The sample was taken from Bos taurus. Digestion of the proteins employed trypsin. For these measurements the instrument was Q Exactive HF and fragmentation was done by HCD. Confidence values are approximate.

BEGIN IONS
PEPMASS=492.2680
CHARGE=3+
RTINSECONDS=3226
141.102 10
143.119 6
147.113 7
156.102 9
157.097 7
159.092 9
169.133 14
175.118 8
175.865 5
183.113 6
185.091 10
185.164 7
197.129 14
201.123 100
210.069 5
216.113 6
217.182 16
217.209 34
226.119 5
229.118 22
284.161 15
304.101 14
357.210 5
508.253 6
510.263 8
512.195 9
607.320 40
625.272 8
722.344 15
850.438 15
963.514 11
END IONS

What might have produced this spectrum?
DISPVLKDPTSFR (99%)

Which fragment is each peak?
int. SP-28 (157.097) | int. PV-28 (169.133) | y1 (175.118) | int. SP (185.091) | int. PV (197.129) | a2 (201.123) | b2 (229.118) | int. SPV (284.161) | int. LKD (357.210) | y4 (510.263) | y5 (607.320) | y6 (722.344) | y7 (850.438) | y8 (963.514)

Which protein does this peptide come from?
Adenine phosphoribosyltransferase (APRT, Q56JW4), residues 28 to 40.

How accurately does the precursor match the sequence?
-0.4 ppm, based on a calculated m/z of 492.2682.

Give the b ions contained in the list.
b2.

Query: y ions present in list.
y1, y4, y5, y6, y7 and y8.